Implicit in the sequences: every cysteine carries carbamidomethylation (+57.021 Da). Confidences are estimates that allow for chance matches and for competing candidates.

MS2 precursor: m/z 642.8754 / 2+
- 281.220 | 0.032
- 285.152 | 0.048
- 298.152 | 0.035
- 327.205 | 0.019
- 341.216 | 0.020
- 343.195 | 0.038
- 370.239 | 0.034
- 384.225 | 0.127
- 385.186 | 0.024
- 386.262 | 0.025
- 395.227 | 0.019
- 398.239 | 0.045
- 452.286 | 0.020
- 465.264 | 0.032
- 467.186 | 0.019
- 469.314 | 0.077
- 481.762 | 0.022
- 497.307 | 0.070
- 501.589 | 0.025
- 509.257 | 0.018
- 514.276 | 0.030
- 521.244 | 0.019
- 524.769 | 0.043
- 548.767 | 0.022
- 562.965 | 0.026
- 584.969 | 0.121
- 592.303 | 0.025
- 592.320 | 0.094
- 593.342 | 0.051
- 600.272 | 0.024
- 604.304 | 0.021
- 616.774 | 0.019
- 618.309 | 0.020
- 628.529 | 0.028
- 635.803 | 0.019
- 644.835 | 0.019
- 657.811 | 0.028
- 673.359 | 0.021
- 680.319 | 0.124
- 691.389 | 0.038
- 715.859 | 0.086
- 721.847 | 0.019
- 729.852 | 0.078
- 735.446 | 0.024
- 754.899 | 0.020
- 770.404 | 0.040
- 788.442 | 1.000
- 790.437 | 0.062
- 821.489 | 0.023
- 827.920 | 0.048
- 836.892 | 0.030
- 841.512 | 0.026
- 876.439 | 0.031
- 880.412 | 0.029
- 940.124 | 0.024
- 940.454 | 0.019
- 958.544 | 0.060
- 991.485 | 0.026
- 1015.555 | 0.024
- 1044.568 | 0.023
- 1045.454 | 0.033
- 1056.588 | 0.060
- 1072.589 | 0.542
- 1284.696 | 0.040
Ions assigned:
592.320 y6
691.389 y7 +V
788.442 y8 +P
958.544 y10 +GL
1072.589 y12 +GG
593.342 y13++ +I
327.205 b4
384.225 b5 +G
497.307 b6 +L
821.489 b10
469.314 a6
Possible sequences:
1. VIGGGLPVGAFAAR (confident, 99%)
Monoisotopic mass: 1283.7350 Da; Error: +1.0 ppm; Intensity explained: 54%; Protein match: Glutamate-1-semialdehyde 2,1-aminomutase (hemL, A5FIM3); Residues: 268-281; Species: Flavobacterium johnsoniae

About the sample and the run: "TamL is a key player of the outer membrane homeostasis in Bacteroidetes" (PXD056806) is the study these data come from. Sample species: Flavobacterium johnsoniae. The sample: medium: CYE medium. Digestion was done with trypsin. Recorded on timsTOF Pro.